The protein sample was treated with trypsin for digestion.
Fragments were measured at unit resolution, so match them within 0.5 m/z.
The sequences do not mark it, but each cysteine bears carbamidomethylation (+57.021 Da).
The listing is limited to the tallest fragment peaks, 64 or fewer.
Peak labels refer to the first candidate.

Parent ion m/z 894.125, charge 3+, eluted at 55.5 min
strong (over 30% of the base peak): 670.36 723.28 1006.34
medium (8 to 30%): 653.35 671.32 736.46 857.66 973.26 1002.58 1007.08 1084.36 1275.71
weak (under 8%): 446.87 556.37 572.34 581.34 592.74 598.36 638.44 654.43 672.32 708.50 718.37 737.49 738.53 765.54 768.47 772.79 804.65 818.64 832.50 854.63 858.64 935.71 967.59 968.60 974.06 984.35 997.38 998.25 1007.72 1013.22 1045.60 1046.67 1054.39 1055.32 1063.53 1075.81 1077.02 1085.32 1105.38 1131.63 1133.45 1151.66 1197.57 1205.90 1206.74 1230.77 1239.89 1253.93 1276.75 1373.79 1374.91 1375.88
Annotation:
m/z 736.46: y6
m/z 1045.60: y9
m/z 1373.79: y12
m/z 765.54: y13++
m/z 857.66: y15++
m/z 1006.34: y18++
m/z 670.36: b8
m/z 967.59: b11
m/z 1151.66: b13
m/z 818.64: b17++
m/z 973.26: b20++
m/z 653.35: b8-NH3
m/z 671.32: b8 iso1
m/z 737.49: y6 iso1
m/z 968.60: b11 iso1
m/z 1046.67: y9 iso1
m/z 1374.91: y12 iso1
Candidate peptides:
1. RGGGVGADPAEALRPACPPDYTLALR (confidence 99%)
PTMs: only the fixed ones | Calculated mass: 2679.3551 Da | Cleavages seen: 6 of 25 | Observed mass: 2679.353 Da